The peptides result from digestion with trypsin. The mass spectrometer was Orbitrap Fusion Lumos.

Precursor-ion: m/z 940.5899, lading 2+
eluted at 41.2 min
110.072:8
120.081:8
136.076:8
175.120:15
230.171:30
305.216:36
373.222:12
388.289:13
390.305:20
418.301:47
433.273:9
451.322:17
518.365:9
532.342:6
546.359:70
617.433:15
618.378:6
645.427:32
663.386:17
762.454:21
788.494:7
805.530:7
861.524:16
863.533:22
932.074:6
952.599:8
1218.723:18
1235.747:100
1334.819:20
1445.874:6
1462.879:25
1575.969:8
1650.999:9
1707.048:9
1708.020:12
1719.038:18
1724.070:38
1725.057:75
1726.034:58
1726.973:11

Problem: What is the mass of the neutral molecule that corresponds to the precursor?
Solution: The calculation (m/z − 1.00728) × 2 returns 1879.165 Da.

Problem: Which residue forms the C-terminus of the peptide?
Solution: Arginine, written R.

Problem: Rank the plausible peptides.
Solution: (+304.21)-LQVPSVFK(+304.21)PTR
Conf.: confident
Runners-up: n/a

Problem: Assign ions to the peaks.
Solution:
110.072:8 [unknown]
120.081:8 [imm. F]
136.076:8 [unknown]
175.120:15 [y1]
230.171:30 [unknown]
305.216:36 [cleaved tag]
373.222:12 [y3]
388.289:13 [unknown]
390.305:20 [a1]
418.301:47 [b1]
433.273:9 [unknown]
451.322:17 [unknown]
518.365:9 [a2]
532.342:6 [unknown]
546.359:70 [b2]
617.433:15 [a3]
618.378:6 [y8(2+)]
645.427:32 [b3]
663.386:17 [unknown]
762.454:21 [unknown]
788.494:7 [y4-NH3]
805.530:7 [y4]
861.524:16 [unknown]
863.533:22 [int. PSVFK(+304.21)]
932.074:6 [p-NH3(2+)]
952.599:8 [y5]
1218.723:18 [y8-NH3]
1235.747:100 [y8]
1334.819:20 [y9]
1445.874:6 [unknown]
1462.879:25 [y10]
1575.969:8 [unknown]
1650.999:9 [unknown]
1707.048:9 [unknown]
1708.020:12 [unknown]
1719.038:18 [unknown]
1724.070:38 [unknown]
1725.057:75 [unknown]
1726.034:58 [unknown]
1726.973:11 [unknown]

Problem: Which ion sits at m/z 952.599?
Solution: The identity of the m/z 952.599 peak is y5: the last 5 residues (FKPTR), charge 1+.

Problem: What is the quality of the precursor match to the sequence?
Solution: Theoretical m/z = 940.5843, thus error = +6.0 ppm.

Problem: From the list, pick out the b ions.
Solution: b1, b2 and b3.